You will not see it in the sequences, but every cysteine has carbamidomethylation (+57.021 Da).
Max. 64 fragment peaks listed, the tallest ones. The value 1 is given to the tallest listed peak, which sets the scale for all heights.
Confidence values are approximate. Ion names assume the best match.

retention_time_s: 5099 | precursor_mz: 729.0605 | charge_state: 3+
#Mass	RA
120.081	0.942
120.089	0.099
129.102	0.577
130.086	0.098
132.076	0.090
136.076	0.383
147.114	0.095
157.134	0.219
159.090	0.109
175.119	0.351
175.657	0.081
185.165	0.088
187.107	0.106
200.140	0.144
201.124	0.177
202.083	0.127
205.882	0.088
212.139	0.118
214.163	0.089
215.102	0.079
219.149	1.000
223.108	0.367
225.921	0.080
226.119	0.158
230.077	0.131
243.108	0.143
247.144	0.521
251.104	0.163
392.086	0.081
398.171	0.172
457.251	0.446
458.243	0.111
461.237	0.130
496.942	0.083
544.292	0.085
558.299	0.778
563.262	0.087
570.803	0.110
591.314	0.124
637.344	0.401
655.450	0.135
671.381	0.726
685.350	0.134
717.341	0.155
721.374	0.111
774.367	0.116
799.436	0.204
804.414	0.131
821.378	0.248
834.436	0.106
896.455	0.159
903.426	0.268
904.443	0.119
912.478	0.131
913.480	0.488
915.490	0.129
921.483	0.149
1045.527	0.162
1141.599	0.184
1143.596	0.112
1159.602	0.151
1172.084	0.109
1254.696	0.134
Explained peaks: 219.15 a2, 120.08 imm F, 558.30 y5, 671.38 y6, 247.14 b2, 913.48 y8, 457.25 y4, 175.12 y1, 799.44 y7, 1141.60 y10, 896.46 y8-NH3, 1159.60 b10, 243.11 int(NQ), 1254.70 y11, 685.35 b12-NH3^2, 461.24 b4, 187.11 int(VD-CO), 215.10 int(VD)
Candidates: {"FVVDIDKNIDINQITPNAR": "very high, 99%"}
Mods: none; Chemical formula: C96H157N27O31; Error: +2.6 ppm; Intensity explained: 49%; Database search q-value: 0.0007; Observed mass: 2184.160 Da

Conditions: The peptides come from proteins digested with trypsin. Measured on Q Exactive HF.